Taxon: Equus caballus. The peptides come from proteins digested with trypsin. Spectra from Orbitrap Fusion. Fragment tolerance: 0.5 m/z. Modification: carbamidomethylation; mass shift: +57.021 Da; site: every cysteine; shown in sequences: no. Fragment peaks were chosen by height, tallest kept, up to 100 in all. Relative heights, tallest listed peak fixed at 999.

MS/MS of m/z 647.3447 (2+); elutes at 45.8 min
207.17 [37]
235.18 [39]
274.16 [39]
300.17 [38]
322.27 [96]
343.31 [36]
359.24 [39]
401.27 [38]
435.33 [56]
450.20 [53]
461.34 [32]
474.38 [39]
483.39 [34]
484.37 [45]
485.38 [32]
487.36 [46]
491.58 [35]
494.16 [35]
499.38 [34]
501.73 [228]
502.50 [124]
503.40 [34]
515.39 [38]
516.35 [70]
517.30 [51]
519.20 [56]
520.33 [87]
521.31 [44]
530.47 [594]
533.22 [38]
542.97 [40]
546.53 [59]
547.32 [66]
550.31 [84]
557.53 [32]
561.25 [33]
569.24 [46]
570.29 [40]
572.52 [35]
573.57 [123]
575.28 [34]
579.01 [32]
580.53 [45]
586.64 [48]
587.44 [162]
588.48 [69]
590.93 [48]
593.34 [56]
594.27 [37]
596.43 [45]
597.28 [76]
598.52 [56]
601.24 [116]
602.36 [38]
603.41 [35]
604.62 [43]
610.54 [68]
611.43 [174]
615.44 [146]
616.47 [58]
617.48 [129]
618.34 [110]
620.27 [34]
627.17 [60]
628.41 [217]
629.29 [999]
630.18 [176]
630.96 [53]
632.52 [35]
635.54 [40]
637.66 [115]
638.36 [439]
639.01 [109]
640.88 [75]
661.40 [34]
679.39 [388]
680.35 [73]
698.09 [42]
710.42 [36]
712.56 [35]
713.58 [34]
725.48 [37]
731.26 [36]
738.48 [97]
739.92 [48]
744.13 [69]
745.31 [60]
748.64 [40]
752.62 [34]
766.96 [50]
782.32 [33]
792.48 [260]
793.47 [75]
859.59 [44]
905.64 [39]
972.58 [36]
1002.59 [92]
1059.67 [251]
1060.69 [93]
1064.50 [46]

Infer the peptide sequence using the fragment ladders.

Converting the precursor at m/z 647.3447 (2+) to neutral mass gives 1292.675 Da.

y series from the C-terminal end, starting value H2O + H+ (19.018):
y2 322.27: +303.25 = a gap that could be F + R, or M(+15.99) + R
y3 435.33: +113.06 = L/I
y4 550.31: +114.98 = D
y5 679.39: +129.08 = E
y6 792.48: +113.09 = L/I
y7 905.64: +113.16 = L/I
y8 1002.59: +96.95 = P
y9 1059.67: +57.08 = G
Last y ion to whole peptide (MH+): 234.01 = a gap that could be A + Y, or F + S, or H + P, or M(+15.99) + S

b fragments, read from the N-terminus, starting with one proton (1.007):
b2 235.18: +234.17 = a gap that could be A + Y, or F + S, or H + P, or M(+15.99) + S
b(n) 615.44: +380.26 = unidentified residues
b(n) 972.58: +357.14 = unidentified residues
(MH+ - H2O) less the final b ion: 303.09 = a gap that could be F + R, or M(+15.99) + R

Reading, N- to C-terminus: <gap 234.17>GPLLEDL<gap 303.25> (unresolved stretches are given as masses). Any L could be I.

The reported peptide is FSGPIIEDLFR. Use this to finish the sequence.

FS accounts for the 234.17 gap (calc. 234.100).
FR accounts for the 303.25 gap (calc. 303.170).
Total: 1292.676 Da calculated, 1292.675 Da from the precursor.

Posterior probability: 99%
Peak identities:
- y2, 322.27
- y3, 435.33
- y4, 550.31
- y5, 679.39
- y6, 792.48
- y7, 905.64
- y8, 1002.59
- y8++, 501.73
- y9, 1059.67
- y9++, 530.47
- b2, 235.18
- b6, 615.44
- b9, 972.58
- y5-H2O, 661.40
- b3-H2O, 274.16
- b5-H2O, 484.37
- a2, 207.17
- a6, 587.44
- prec-H2O++, 638.36
- b6 iso1, 616.47
- y5 iso1, 680.35
- y6 iso1, 793.47
- y9 iso1, 1060.69